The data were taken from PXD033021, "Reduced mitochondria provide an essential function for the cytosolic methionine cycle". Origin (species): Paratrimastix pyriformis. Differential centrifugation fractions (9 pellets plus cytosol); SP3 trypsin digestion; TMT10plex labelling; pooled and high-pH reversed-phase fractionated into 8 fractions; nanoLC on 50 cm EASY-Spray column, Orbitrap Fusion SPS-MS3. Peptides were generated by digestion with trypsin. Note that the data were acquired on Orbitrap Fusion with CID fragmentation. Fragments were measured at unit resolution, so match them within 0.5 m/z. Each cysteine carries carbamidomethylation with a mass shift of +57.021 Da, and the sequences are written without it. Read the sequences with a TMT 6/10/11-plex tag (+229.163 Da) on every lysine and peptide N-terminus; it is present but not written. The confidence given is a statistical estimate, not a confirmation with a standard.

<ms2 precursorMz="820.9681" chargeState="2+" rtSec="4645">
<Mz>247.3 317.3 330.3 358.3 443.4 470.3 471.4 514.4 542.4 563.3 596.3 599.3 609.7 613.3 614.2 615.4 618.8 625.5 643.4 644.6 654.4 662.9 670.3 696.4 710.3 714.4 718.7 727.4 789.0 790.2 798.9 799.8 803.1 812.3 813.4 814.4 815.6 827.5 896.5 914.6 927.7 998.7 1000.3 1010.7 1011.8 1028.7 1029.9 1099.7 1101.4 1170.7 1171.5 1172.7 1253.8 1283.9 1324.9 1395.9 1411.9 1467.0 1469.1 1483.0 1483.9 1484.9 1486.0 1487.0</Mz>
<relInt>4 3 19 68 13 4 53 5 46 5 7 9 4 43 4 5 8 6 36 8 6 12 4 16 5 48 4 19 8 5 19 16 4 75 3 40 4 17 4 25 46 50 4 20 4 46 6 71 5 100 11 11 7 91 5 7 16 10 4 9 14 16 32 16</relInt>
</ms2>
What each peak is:
317.3  y3 +AAR
613.3  y6 +PQA
727.4  y7 +N
814.4  y8 +S
927.7  y9 +L
998.7  y10 +A
1099.7  y11 +T
1170.7  y12 +A
1283.9  y13 +I
358.3  b1 +Q
471.4  b2 +I
542.4  b3 +A
643.4  b4 +T
714.4  b5 +A
827.5  b6 +L
914.6  b7 +S
1028.7  b8 +N
1253.8  b10 +PQ
1324.9  b11 +A
1395.9  b12 +A
1467.0  b13 +A
596.3  y6-NH3
625.5  b4-H2O
696.4  b5-H2O
896.5  b7-H2O
1010.7  b8-H2O
330.3  a1
443.4  a2
514.4  a3
615.4  a4
812.3  precursor-H2O²⁺
614.2  y6 isotope
815.6  y8 isotope
1011.8  b8-H2O isotope
Rank 1: QIATALSNPQAAAR
How sure: near certain, 99%
Formula: C67[13C]4H122N21[15N]O22
Monoisotopic mass: 1639.9209 Da
Precursor mass error: +0.5 ppm
Intensity explained: 79%
Bonds covered: 12 of 13
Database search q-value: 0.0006
Measured neutral mass: 1639.922 Da
Specificity: one end was not made by the enzyme
Order not shown by the fragments: P9-Q10